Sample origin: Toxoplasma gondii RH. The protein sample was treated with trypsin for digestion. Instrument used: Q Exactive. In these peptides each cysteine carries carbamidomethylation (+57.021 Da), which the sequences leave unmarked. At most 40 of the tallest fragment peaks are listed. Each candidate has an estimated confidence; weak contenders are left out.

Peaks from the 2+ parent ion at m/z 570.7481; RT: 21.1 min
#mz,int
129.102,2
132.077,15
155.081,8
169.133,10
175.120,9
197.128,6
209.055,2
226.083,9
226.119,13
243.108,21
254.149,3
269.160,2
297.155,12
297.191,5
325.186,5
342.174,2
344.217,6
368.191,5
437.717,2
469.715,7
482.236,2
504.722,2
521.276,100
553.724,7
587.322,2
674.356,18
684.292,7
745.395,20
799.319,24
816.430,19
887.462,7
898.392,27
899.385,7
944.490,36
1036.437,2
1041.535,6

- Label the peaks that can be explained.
  175.12 = y1, 226.08 = b2-17, 243.11 = b2, 342.17 = b3, 482.24 = y4, 504.72 = y9-18^2, 684.29 = y6, 799.32 = y7, 898.39 = y8

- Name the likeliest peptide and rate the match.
  NQVDDSSGYR - very strong, 99%
Further peaks fit a co-eluting peptide: VPGAAASNQAVR (2+), giving 197.13 = b2, 254.15 = b3, 325.19 = b4, 587.32 = y5, 674.36 = y6, 745.40 = y7, 816.43 = y8, 887.46 = y9, 944.49 = y10, 1041.54 = y11